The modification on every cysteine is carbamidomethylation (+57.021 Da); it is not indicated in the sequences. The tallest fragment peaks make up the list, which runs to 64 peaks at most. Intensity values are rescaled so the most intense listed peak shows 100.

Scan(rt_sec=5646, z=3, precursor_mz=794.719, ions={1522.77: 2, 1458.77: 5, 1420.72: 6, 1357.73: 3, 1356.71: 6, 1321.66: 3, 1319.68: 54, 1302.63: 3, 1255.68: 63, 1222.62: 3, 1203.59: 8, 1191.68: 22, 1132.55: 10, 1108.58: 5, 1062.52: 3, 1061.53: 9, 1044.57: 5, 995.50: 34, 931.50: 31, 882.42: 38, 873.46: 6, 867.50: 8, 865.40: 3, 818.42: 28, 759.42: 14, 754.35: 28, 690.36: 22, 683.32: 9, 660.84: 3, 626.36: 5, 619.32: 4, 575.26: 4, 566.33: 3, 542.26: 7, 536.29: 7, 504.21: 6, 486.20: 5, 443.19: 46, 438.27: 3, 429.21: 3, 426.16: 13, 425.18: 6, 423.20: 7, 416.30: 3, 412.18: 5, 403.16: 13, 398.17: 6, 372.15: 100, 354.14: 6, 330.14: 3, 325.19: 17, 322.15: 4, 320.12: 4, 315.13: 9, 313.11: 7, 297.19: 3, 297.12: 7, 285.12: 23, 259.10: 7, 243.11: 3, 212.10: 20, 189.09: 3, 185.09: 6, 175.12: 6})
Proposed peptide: [+42.0106]-ASNGAVDGFTTPNILQAM[+15.9949]LTM[+15.9949]R, probability 99%
Modified residues: acetylation on the N-terminus, oxidation on M18 and oxidation on M21
Molecular formula: C100H164N28O35S2
Theoretical neutral mass: 2381.1355 Da
Share of listed intensity explained: 75%
Cleavages seen: 16 of 21
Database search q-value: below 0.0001
Organism: Sordaria macrospora
Precursor neutral mass: 2381.135 Da
Stretches of unproven order: A1-N3, D7-T10
Ion assignments: 175.12: y1+, 212.10: y3++, 243.11: internal NGA, 259.10: internal SNG, 297.12: b3-H2O+, 315.13: b3+, 320.12: internal DGF, 322.15: y2+, 325.19: internal PNI, 330.14: internal SNGA, 354.14: b4-H2O+, 372.15: b4+, 423.20: y3+, 425.18: b5-H2O+, 426.16: b5-NH3+, 443.19: b5+, 536.29: y4+, 542.26: b6+, 566.33: internal PNILQ, 619.32: y5-CH4SO+, 683.32: y5+, 690.36: y6-CH4SO+, 754.35: y6+, 818.42: y7-CH4SO+, 865.40: y7-NH3+, 882.42: y7+, 931.50: y8-CH4SO+, 995.50: y8+, 1108.58: y9+, 1222.62: y10+, 1255.68: y11-CH4SO+, 1302.63: y11-NH3+, 1319.68: y11+, 1420.72: y12+

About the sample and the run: The origin of the sample is Sordaria macrospora. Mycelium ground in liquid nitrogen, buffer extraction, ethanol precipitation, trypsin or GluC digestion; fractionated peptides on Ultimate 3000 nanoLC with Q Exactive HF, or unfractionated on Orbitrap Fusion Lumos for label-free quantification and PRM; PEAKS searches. Experimental condition: strain: R19027 (wild type); genotype: wild type; genome: PRJNA391581; material: mycelium; time: 7 days; medium: BMM liquid medium; method: trypsin digestion, pH 8. The protease used was trypsin.